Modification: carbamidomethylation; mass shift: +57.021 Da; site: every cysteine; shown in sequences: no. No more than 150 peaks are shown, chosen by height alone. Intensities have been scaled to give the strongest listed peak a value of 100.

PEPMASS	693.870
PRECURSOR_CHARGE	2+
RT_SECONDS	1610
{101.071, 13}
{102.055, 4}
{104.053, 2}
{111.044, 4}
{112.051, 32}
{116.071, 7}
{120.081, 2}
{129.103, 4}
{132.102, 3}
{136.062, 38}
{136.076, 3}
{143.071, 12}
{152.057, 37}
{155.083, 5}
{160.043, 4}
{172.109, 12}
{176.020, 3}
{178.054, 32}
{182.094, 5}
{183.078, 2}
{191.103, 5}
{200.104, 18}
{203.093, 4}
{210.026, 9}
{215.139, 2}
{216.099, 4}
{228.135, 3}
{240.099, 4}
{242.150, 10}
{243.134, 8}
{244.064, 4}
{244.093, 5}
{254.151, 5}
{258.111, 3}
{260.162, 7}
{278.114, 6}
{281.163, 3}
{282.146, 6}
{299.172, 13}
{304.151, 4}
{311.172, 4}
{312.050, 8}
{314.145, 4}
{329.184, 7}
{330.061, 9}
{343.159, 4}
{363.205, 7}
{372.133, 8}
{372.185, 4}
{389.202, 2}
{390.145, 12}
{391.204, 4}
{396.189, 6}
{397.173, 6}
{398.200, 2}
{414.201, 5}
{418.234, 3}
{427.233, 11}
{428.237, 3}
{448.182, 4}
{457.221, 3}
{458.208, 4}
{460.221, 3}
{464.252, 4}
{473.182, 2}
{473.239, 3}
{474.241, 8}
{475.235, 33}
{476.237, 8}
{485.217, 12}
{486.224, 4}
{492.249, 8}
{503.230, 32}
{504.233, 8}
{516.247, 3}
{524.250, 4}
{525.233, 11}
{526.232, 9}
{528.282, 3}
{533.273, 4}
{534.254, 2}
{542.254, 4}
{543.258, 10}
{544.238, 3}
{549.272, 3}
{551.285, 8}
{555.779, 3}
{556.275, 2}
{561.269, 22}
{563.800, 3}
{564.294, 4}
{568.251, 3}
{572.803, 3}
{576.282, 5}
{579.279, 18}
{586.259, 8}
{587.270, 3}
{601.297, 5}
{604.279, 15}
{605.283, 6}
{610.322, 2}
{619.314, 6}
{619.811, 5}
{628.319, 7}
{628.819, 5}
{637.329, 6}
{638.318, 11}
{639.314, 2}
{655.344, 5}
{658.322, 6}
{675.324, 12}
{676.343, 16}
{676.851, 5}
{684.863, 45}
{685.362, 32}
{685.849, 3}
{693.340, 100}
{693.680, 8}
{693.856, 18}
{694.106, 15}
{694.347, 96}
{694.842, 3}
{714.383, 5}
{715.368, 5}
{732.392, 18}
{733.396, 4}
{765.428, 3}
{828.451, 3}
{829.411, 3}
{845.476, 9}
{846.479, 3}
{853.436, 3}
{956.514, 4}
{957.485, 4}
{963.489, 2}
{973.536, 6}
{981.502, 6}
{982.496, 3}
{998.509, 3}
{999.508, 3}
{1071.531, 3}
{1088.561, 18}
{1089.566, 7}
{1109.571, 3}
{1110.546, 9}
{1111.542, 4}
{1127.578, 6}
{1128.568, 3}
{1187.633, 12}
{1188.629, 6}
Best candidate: QAVDQIKSQEQL
Chance of being right: 0.99
Formula: C58H99N17O22
Monoisotopic mass: 1385.7151 Da
Explained intensity: 32%
Backbone bonds with an ion: 8 of 11
Protein: Ezrin (EZR, P15311)
Location: 406-417
Protein's organism: Homo sapiens
Termini: one end was not made by the enzyme
Fragment ions: 132.102 [y1 +L] | 260.162 [y2 +Q] | 389.202 [y3 +E] | 732.392 [y6 +KSQ] | 845.476 [y7 +I] | 973.536 [y8 +Q] | 1088.561 [y9 +D] | 1187.633 [y10 +V] | 200.104 [b2 +QA] | 299.172 [b3 +V] | 414.201 [b4 +D] | 542.254 [b5 +Q] | 655.344 [b6 +I] | 1127.578 [b10] | 564.294 [b10 2+] | 628.319 [b11 2+ +Q] | 242.150 [y2-H2O] | 243.134 [y2-NH3] | 587.270 [y5-NH3] | 714.383 [y6-H2O] | 715.368 [y6-NH3] | 828.451 [y7-NH3] | 956.514 [y8-NH3] | 1071.531 [y9-NH3] | 182.094 [b2-H2O] | 183.078 [b2-NH3] | 281.163 [b3-H2O] | 282.146 [b3-NH3] | 396.189 [b4-H2O] | 397.173 [b4-NH3] | 524.250 [b5-H2O] | 525.233 [b5-NH3] | 637.329 [b6-H2O] | 638.318 [b6-NH3] | 765.428 [b7-H2O] | 981.502 [b9-NH3] | 1109.571 [b10-H2O] | 1110.546 [b10-NH3] | 555.779 [b10-NH3 2+] | 619.314 [b11-H2O 2+] | 101.071 [a1] | 172.109 [a2] | 684.863 [precursor-H2O 2+] | 473.239 [KSQE internal] | 102.055 [Imm-E] | 556.275 [b10-NH3 2+ isotope] | 619.811 [b11-H2O 2+ isotope] | 628.819 [b11 2+ isotope] | 685.362 [precursor-H2O 2+ isotope] | 733.396 [y6 isotope] | 846.479 [y7 isotope] | 1089.566 [y9 isotope] | 1111.542 [b10-NH3 isotope] | 1188.629 [y10 isotope]

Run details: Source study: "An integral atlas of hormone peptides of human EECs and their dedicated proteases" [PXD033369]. The sample was sourced from Homo sapiens. Recorded for this sample: genotype: PCSK2 knockout. Digest: trypsin. The mass spectrometer was Orbitrap Exploris 480.